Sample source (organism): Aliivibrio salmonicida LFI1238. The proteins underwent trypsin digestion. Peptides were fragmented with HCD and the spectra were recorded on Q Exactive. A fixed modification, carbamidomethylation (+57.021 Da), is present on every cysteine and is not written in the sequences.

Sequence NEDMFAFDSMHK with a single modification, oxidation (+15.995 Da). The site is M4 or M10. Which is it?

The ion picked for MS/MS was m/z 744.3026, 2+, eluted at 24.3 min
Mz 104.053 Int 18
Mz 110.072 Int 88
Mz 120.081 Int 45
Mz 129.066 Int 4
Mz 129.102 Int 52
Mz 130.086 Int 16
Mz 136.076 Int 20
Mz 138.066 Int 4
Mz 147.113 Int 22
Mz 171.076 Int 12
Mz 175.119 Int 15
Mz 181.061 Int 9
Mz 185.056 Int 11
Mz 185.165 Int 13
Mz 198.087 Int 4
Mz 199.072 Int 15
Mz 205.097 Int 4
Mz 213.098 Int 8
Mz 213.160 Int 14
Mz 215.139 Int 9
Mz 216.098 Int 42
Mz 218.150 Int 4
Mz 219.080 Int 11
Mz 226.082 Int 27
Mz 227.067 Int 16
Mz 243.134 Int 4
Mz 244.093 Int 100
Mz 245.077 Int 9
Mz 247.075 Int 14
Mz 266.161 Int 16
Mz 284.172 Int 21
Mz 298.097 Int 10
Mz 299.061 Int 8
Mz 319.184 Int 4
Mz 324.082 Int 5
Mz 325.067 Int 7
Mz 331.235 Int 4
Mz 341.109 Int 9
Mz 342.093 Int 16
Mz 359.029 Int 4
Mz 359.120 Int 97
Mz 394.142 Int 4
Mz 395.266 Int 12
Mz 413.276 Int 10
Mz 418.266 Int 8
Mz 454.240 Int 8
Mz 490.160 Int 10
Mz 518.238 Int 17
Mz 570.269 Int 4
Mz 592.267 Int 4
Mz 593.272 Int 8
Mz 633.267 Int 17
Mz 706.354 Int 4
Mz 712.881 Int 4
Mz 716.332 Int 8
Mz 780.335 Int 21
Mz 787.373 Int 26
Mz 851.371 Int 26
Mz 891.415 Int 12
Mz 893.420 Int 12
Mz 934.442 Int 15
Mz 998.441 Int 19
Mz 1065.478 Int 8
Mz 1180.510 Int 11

Localization to M10 is in line with y6 at 780.335, y7 at 851.371 and y8 at 998.441; localization to M4 is not. The modification is on M10: NEDMFAFDSM[Oxidation]HK.

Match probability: 99%
Labelled peaks: 244.093 [b2] | 359.120 [b3] | 110.072 [imm(H)] | 129.102 [y1-H2O] | 120.081 [imm(F)] | 216.098 [a2] | 226.082 [b2-H2O] | 787.373 [y7-CH4SO] | 851.371 [y7] | 147.113 [y1] | 284.172 [y2] | 780.335 [y6] | 998.441 [y8] | 104.053 [imm(M)] | 518.238 [y4] | 633.267 [y5] | 266.161 [y2-H2O] | 130.086 [y1-NH3] | 227.067 [b2-NH3] | 342.093 [b3-NH3] | 934.442 [y8-CH4SO] | 247.075 [internal-DM] | 219.080 [internal-DM-CO] | 1180.510 [y10-CH4SO] | 490.160 [b4] | 341.109 [b3-H2O] | 245.077 [internal-ED] | 716.332 [y6-CH4SO] | 454.240 [y4-CH4SO] | 1065.478 [y9-CH4SO] | 394.142 [internal-DMF]